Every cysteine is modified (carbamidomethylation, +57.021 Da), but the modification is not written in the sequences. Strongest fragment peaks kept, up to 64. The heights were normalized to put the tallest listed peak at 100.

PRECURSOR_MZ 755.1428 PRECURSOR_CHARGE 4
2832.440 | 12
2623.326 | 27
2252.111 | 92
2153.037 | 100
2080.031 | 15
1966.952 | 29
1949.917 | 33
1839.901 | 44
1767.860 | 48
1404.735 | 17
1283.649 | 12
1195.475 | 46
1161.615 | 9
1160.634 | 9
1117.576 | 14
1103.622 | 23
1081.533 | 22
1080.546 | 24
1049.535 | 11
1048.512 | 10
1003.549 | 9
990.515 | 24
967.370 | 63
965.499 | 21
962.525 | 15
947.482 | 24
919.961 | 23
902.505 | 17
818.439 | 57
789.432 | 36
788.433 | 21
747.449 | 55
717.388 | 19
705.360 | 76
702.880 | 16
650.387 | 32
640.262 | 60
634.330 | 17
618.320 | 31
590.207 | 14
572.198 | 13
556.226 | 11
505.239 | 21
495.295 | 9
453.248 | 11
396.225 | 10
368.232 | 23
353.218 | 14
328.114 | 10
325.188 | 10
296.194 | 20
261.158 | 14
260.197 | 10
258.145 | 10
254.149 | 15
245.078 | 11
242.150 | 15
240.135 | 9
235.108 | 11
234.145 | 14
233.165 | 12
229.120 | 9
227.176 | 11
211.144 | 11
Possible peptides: {"AGGPLGLSIVGGSDHASHPFGINEPGVFISK": "90%"}
Monoisotopic mass: 3016.5407 Da | Precursor mass error: +0.5 ppm | Protein's organism: Danio rerio | Measured neutral mass: 3016.542 Da
Labelled peaks:
y2 234.145
internal GLS-H2O 240.135
internal PGV 254.149
internal GLS 258.145
internal GGPL 325.188
a5 368.232
b5 396.225
b6 453.248
y6 650.387
y13++ 702.880
y7 747.449
y9 990.515
y20++ 1048.512
y10 1103.622
y11 1160.634
y13 1404.735
b20-H2O 1839.901
y21 2153.037
y22 2252.111
y28 2832.440

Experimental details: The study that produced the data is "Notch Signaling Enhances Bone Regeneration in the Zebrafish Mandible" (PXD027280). The analysed material came from Danio rerio. The sample: material: regenerating mandible tissue. Protease: trypsin. Acquired on Q Exactive HF. Where isotope peaks gave a fragment's charge, it was converted to its singly charged m/z.